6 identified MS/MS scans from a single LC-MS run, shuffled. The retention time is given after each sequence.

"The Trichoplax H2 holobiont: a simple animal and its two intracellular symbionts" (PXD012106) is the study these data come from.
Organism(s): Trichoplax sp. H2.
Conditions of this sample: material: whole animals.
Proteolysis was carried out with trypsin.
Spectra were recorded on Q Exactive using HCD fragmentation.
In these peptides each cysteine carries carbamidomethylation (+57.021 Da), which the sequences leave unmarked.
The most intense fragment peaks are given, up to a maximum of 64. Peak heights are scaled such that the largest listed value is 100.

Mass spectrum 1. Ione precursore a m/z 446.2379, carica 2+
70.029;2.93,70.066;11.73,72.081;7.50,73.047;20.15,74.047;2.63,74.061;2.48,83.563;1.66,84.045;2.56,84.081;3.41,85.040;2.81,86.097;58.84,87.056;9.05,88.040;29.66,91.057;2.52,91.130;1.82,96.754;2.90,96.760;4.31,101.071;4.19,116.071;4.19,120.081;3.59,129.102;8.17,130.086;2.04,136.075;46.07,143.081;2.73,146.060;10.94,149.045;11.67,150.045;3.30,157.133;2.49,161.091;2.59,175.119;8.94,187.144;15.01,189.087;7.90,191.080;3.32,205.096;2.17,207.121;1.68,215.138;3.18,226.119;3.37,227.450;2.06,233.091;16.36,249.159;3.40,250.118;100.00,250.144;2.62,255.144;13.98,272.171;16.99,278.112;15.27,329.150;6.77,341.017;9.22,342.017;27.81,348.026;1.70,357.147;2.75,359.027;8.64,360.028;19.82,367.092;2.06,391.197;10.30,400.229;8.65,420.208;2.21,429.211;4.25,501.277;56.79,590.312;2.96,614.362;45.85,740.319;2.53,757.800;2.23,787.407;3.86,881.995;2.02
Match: NYITQPR - 0.99
Fragment assignments:
- 70.066: imm P
- 74.061: imm T
- 84.045: imm Q-NH3
- 86.097: imm L/I
- 87.056: a(1)
- 101.071: imm Q
- 136.075: imm Y
- 175.119: y(1)
- 187.144: int. IT-CO
- 215.138: int. IT
- 226.119: int. QP
- 250.118: a(2)
- 255.144: y(2)-NH3
- 272.171: y(2)
- 278.112: b(2)
- 391.197: b(3)
- 400.229: y(3)
- 501.277: y(4)
- 614.362: y(5)
Retention time: 59.2 min

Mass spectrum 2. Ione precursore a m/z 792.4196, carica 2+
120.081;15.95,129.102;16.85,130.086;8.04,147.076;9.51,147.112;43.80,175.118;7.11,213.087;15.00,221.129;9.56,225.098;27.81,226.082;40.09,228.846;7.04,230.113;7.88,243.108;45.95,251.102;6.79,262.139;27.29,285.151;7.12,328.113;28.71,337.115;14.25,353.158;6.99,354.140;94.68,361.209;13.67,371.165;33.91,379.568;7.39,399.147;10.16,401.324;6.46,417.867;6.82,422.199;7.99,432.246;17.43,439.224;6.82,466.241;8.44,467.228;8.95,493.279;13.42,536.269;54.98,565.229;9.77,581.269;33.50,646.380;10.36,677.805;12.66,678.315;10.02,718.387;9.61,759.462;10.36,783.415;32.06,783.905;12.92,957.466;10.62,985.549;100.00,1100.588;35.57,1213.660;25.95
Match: QNQLDPELTLAVDK - 0.99
Fragment assignments:
- 129.102: y(1)-H2O
- 130.086: y(1)-NH3
- 147.112: y(1)
- 213.087: int. DP
- 225.098: b(2)-H2O
- 226.082: b(2)-NH3
- 243.108: b(2)
- 262.139: y(2)
- 353.158: b(3)-H2O
- 354.140: b(3)-NH3
- 361.209: y(3)
- 371.165: b(3)
- 432.246: y(4)
- 466.241: b(4)-H2O
- 467.228: b(4)-NH3
- 493.279: y(9)++
- 581.269: b(5)-H2O
- 646.380: y(6)
- 678.315: b(6)-H2O
- 759.462: y(7)
- 783.415: precursor-H2O++
- 783.905: precursor-NH3++
- 985.549: y(9)
- 1100.588: y(10)
- 1213.660: y(11)
Retention time: 213.4 min

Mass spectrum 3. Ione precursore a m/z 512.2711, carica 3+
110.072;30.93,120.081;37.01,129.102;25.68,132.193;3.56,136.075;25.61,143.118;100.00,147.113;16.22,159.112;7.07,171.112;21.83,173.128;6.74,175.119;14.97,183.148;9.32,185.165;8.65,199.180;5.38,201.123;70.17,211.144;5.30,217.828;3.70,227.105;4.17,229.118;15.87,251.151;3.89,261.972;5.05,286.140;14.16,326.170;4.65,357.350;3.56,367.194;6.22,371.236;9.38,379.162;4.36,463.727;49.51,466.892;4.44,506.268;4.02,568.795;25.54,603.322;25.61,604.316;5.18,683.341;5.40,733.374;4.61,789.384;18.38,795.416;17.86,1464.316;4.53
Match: GLDLPIHGEPAYPR - 0.99
Fragment assignments:
- 110.072: imm H
- 136.075: imm Y
- 143.118: a(2)
- 171.112: b(2)
- 175.119: y(1)
- 183.148: int. LP-CO
- 201.123: int. LD-CO
- 211.144: int. LP
- 229.118: int. LD
- 251.151: int. IH
- 286.140: b(3)
- 326.170: int. DLP
- 463.727: y(8)++
- 506.268: y(4)
- 568.795: y(10)++
- 603.322: y(5)
- 789.384: y(7)
Retention time: 189.3 min

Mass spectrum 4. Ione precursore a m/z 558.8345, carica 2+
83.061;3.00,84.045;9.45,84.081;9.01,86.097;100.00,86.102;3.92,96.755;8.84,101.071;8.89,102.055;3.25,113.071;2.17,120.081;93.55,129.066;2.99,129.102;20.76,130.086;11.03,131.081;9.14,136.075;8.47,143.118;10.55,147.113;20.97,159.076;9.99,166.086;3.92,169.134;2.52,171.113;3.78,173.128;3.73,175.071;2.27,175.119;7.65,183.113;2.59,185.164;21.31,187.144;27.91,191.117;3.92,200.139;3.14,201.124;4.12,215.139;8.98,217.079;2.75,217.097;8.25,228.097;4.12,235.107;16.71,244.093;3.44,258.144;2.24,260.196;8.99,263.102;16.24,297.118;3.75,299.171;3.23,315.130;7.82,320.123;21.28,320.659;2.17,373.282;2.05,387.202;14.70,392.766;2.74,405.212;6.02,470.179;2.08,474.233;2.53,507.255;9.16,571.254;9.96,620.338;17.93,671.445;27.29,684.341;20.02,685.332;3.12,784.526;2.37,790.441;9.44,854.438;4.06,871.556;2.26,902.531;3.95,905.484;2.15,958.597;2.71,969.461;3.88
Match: ASSSIGLQILK - 0.99
Fragment assignments:
- 84.045: imm Q-NH3
- 84.081: imm K-NH3
- 86.097: imm L/I
- 101.071: imm Q
- 129.102: y(1)-H2O
- 130.086: y(1)-NH3
- 131.081: a(2)
- 147.113: y(1)
- 159.076: b(2)
- 228.097: b(3)-H2O
- 258.144: int. SIG
- 260.196: y(2)
- 299.171: int. GLQ
- 315.130: b(4)-H2O
- 373.282: y(3)
- 392.766: y(7)++
- 671.445: y(6)
- 784.526: y(7)
- 871.556: y(8)
- 958.597: y(9)
Probably mixed in: FDGILGM[Oxidation]GYK (2+), giving b(2) 263.102, b(3) 320.123, y(5) 571.254, y(6) 684.341, y(8) 854.438
Retention time: 188.7 min

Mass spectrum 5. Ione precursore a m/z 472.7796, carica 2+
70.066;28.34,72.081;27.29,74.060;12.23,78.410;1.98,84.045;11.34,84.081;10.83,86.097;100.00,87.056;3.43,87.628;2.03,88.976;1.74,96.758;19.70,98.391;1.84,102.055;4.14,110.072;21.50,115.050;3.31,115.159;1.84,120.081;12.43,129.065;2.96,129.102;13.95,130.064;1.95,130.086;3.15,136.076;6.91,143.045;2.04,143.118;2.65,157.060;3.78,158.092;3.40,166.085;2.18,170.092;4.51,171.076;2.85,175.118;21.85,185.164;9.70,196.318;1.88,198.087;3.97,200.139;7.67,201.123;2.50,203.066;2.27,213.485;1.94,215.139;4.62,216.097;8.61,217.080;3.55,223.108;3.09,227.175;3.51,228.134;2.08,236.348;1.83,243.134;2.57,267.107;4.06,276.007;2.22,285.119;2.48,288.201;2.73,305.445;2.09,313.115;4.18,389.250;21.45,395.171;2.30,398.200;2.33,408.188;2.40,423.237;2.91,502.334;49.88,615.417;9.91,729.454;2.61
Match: GGTNIITLR - 0.99
Fragment assignments:
- 74.060: imm T
- 86.097: imm L/I
- 87.056: a(2)
- 115.050: b(2)
- 158.092: y(1)-NH3
- 175.118: y(1)
- 198.087: b(3)-H2O
- 200.139: int. NI-CO
- 215.139: int. IT
- 216.097: b(3)
- 227.175: int. II
- 228.134: int. NI
- 288.201: y(2)
- 313.115: b(4)-NH3
- 389.250: y(3)
- 502.334: y(4)
- 615.417: y(5)
- 729.454: y(6)
Retention time: 130.1 min

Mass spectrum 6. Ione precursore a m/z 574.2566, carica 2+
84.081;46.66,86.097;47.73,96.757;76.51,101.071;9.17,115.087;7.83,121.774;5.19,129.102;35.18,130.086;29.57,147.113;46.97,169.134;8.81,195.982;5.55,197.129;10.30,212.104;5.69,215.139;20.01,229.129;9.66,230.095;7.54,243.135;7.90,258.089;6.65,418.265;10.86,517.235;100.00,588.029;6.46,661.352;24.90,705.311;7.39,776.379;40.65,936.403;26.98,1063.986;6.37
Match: GGPCDNEGTLK - 0.99
Fragment assignments:
- 84.081: imm K-NH3
- 86.097: imm L/I
- 129.102: y(1)-H2O
- 130.086: y(1)-NH3
- 147.113: y(1)
- 197.129: int. TL-H2O
- 212.104: b(3)
- 215.139: int. TL
- 230.095: int. PC-CO
- 258.089: int. PC
- 418.265: y(4)
- 517.235: y(9)++
- 661.352: y(6)
- 776.379: y(7)
- 936.403: y(8)
Retention time: 47.1 min